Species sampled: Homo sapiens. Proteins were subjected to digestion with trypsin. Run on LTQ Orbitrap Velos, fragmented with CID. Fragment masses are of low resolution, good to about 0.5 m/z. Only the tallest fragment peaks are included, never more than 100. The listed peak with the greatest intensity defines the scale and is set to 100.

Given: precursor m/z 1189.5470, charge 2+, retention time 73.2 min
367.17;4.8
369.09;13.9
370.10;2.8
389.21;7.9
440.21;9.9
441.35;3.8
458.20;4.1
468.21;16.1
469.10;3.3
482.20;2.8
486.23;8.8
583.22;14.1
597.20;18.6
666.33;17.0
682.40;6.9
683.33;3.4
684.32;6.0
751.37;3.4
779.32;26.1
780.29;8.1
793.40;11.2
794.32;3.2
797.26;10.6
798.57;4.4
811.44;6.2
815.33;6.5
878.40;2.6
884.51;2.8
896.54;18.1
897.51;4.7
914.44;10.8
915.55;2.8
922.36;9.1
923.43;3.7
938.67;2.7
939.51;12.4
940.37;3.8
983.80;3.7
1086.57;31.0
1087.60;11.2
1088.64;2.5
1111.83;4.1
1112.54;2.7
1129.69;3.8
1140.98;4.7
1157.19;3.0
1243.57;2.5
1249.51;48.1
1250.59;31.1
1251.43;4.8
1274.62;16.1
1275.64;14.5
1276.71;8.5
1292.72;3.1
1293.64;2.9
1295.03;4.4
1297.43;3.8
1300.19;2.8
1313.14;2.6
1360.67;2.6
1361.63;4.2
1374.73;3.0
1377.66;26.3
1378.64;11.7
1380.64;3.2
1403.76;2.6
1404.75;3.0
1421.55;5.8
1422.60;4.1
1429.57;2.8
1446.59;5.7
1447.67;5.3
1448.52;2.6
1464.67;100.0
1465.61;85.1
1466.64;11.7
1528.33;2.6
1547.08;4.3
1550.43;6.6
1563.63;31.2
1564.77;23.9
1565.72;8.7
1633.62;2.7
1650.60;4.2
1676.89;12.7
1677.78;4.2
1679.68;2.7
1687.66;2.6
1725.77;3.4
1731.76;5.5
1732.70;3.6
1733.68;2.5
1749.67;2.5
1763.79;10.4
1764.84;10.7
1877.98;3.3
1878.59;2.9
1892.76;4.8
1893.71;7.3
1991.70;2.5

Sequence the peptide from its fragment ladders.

The precursor sits at m/z 1189.5470 with charge 2+, so the neutral mass is 2377.079 Da.

y ladder from the C-terminus, baseline water + proton = 19.018:
y? 367.17: +348.15 = unidentified residues
y? 482.20: +115.03 = D
y? 583.22: +101.02 = T
y? 682.40: +99.18 = V
y? 811.44: +129.04 = maybe E
y? 939.51: +128.07 = K/Q
y? 1086.57: +147.06 = F
y? 1249.51: +162.94 = Y
y? 1377.66: +128.15 = K/Q
y? 1464.67: +87.01 = S
y? 1563.63: +98.96 = V
y? 1676.89: +113.26 = L/I
y? 1763.79: +86.90 = S
y? 1892.76: +128.97 = E
Beyond the last y ion, up to the whole peptide (MH+): 485.33 = unidentified residues

b ions: N-terminus first, starting mass one proton (1.007):
b? 486.23: +485.22 = unidentified residues
b? 815.33: +329.10 = unidentified residues
b? 914.44: +99.11 = V
b? 1129.69: +215.25 = a gap that fits K/Q + S, or N + T (order open)
b? 1292.72: +163.03 = Y

Sequence with mass gaps: [485.22]ESLVS(K/Q)YF(K/Q)[129.04]VTD[348.15]. Each L may be isoleucine.

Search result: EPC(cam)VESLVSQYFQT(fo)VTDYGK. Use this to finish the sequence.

EPC(cam)V weighs 485.194, for the gap of 485.22.
T(fo) weighs 129.043, for the gap of 129.04.
YGK weighs 348.180, for the gap of 348.15.
The peptide's calculated mass is 2377.078 Da.

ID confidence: strong, 85%
Next best: EPC(cam)VESLVSQYFQTVT(fo)DYGK (very weak, 5%)
Peak assignments (first sequence): 367.17 -> y3, 369.09 -> b3-H2O, 370.10 -> b3-H2O+i, 458.20 -> a4, 468.21 -> b4-H2O, 469.10 -> b4-H2O+i, 482.20 -> y4, 486.23 -> b4, 583.22 -> y5, 597.20 -> b5-H2O, 682.40 -> y6, 683.33 -> y6+i, 684.32 -> b6-H2O, 793.40 -> y7-H2O, 797.26 -> b7-H2O, 811.44 -> y7, 815.33 -> b7, 896.54 -> b8-H2O, 897.51 -> b8-H2O+i, 914.44 -> b8, 915.55 -> b8+i, 922.36 -> y8-NH3, 923.43 -> y8-NH3+i, 939.51 -> y8, 940.37 -> y8+i, 1086.57 -> y9, 1087.60 -> y9+i, 1112.54 -> b10-NH3, 1129.69 -> b10, 1249.51 -> y10, 1250.59 -> y10+i, 1274.62 -> b11-H2O, 1292.72 -> b11, 1293.64 -> b11+i, 1360.67 -> y11-NH3, 1377.66 -> y11, 1378.64 -> y11+i, 1421.55 -> b12-H2O, 1446.59 -> y12-H2O, 1464.67 -> y12, 1465.61 -> y12+i, 1563.63 -> y13, 1564.77 -> y13+i, 1676.89 -> y14, 1677.78 -> y14+i, 1679.68 -> b14-NH3, 1763.79 -> y15, 1764.84 -> y15+i, 1892.76 -> y16